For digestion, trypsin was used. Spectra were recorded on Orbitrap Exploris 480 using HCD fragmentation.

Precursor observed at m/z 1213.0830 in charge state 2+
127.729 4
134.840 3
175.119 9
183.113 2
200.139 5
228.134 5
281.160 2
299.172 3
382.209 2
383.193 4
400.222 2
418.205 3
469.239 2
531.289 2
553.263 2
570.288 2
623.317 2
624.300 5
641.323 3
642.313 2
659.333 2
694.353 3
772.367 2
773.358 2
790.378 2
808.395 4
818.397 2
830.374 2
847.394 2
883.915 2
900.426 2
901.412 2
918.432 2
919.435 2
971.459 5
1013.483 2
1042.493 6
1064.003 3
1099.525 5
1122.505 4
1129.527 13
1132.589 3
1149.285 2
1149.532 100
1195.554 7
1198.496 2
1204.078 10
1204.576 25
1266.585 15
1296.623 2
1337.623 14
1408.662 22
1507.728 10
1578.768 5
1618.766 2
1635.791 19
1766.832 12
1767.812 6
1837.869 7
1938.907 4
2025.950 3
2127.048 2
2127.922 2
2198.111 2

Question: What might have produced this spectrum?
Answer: QVATSTAMGAVAAHSAYNYLNER, very high, 99%

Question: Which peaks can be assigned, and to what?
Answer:
1204.576 → prec-NH3++
1408.662 → y12
1635.791 → y15
1266.585 → y10
1337.623 → y11
1129.527 → y9
1766.832 → y16
1204.078 → prec-H2O++
1507.728 → y13
175.119 → y1
1837.869 → y17
1042.493 → y8
1099.525 → y21++
200.139 → a2
1578.768 → y14
228.134 → b2
971.459 → y7
383.193 → b4-NH3
1938.907 → y18
808.395 → y6
2025.950 → y19
299.172 → b3
694.353 → y5
641.323 → b7-H2O
418.205 → y3
1064.003 → y20++
790.378 → b8
883.915 → y16++
531.289 → y4
919.435 → y17++
400.222 → b4
659.333 → b7
1013.483 → y19++
818.397 → y15++
642.313 → b7-NH3
570.288 → b6-H2O
900.426 → b10-H2O
469.239 → b5-H2O
382.209 → b4-H2O
847.394 → b9
772.367 → b8-H2O
1618.766 → y15-NH3
901.412 → b10-NH3
918.432 → b10
1296.623 → b14
773.358 → b8-NH3
281.160 → b3-H2O
830.374 → b9-NH3

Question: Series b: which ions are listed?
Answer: b2, b3, b4, b7, b8, b9, b10 and b14.

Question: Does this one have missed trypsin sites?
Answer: Zero missed sites.

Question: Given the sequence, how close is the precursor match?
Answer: The mass error is +0.9 ppm, as the calculated m/z is 1213.0819.